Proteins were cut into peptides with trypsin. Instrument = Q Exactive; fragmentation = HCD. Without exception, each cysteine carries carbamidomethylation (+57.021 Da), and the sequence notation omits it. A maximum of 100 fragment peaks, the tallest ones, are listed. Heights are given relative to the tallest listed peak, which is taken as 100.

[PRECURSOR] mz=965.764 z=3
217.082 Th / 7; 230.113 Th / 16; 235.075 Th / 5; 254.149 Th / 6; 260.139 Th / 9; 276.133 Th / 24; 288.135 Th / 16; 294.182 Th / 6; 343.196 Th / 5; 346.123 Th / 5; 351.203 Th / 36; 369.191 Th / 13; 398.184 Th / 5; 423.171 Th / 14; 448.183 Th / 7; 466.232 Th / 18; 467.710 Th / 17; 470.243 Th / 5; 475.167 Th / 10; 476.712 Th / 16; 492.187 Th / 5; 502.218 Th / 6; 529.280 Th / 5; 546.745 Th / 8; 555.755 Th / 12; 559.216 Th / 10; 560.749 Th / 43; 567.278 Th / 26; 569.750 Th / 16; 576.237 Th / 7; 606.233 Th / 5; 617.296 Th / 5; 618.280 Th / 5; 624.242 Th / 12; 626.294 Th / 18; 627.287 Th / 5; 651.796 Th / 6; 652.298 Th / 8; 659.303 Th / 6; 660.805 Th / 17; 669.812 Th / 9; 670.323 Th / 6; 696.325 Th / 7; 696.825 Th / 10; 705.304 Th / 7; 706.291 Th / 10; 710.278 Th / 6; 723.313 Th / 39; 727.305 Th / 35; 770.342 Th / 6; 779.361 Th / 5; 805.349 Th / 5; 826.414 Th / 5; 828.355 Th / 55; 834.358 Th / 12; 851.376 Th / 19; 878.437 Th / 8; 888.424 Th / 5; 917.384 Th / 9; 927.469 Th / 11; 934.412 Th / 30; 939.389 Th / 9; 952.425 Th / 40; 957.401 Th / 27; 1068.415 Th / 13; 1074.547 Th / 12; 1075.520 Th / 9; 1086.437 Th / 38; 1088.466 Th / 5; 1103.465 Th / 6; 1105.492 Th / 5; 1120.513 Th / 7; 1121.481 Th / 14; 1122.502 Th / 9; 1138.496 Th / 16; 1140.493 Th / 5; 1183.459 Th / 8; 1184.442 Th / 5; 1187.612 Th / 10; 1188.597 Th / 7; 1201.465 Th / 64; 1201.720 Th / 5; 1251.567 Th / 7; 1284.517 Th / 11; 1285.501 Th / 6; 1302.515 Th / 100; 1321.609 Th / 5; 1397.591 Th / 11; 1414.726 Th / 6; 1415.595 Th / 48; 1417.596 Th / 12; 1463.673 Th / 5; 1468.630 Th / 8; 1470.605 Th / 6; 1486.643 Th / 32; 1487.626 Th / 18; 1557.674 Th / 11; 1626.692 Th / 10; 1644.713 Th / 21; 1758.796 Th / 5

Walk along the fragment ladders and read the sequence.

Precursor neutral mass is 2894.270 Da (m/z 965.764, charge state 3+).

Reading the y ions from the C-terminus, with water plus a proton (19.018) as the start:
y2 294.182: +275.164 = a gap that may be F + K (this step gives no order)
y3 351.203: +57.021 = G
y4 466.232: +115.029 = D
y5 567.278: +101.046 = T
y6 727.305: +160.027 = C(+57.02)
y7 828.355: +101.050 = T
y8 957.401: +129.046 = E
y9 1086.437: +129.036 = E
y10 1201.465: +115.028 = D
y11 1302.515: +101.050 = T
y12 1415.595: +113.080 = L/I
y13 1486.643: +71.048 = A
y14 1557.674: +71.031 = A
y15 1644.713: +87.039 = S
From the last y ion to the intact peptide (MH+): 1250.56 = unidentified residues

b ions, from the N-terminus, starting at a proton (1.007):
b2 276.133: +275.126 = a gap that may be F + Q, or K + M(+15.99) (this step gives no order)
b3 423.171: +147.038 = M(+15.99)
b5 624.242: +201.071 = a gap that may be N + S (this step gives no order)
b6 723.313: +99.071 = V
b7 851.376: +128.063 = Q
b8 952.425: +101.049 = T
b9 1138.496: +186.071 = W
b10 1251.567: +113.071 = L/I

Reading, N- to C-terminus: [gap 275.126]M[Oxidation][gap 201.071]VQTWLSAALTDEETCTDG[gap 275.164] (unresolved stretches are given as masses). Each L may be isoleucine.

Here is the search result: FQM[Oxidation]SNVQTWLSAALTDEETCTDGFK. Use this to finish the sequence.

FQ accounts for the 275.126 gap (calc. 275.127).
SN accounts for the 201.071 gap (calc. 201.075).
FK accounts for the 275.164 gap (calc. 275.163).
Total: 2894.274 Da calculated, 2894.270 Da from the precursor.

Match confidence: confident, 99%
Peak labels: {"int. TD": 217.082, "int. QT": 230.113, "int. M[Oxidation]S": 235.075, "int. TW-CO": 260.139, "b2": 276.133, "int. TW": 288.135, "y2": 294.182, "int. LSAA": 343.196, "int. TDE": 346.123, "y3": 351.203, "b3": 423.171, "int. M[Oxidation]SNV": 448.183, "y4": 466.232, "int. TDEE": 475.167, "b4-H2O": 492.187, "int. QTWL": 529.280, "y5": 567.278, "b5-H2O": 606.233, "b5": 624.242, "b6-H2O": 705.304, "b6-NH3": 706.291, "y6-NH3": 710.278, "b6": 723.313, "y6": 727.305, "y14-H2O++": 770.342, "y7": 828.355, "b7-NH3": 834.358, "b7": 851.376, "b8-CH4SO": 888.424, "b8-H2O": 934.412, "y8-H2O": 939.389, "b8": 952.425, "y8": 957.401, "y9-H2O": 1068.415, "y9": 1086.437, "b9-NH3": 1121.481, "b9": 1138.496, "y10-H2O": 1183.459, "y10-NH3": 1184.442, "y10": 1201.465, "b10": 1251.567, "y11-H2O": 1284.517, "y11-NH3": 1285.501, "y11": 1302.515, "b11-NH3": 1321.609, "y12-H2O": 1397.591, "y12": 1415.595, "b13-NH3": 1463.673, "y13-H2O": 1468.630, "y13": 1486.643, "y14": 1557.674, "y15-H2O": 1626.692, "y15": 1644.713}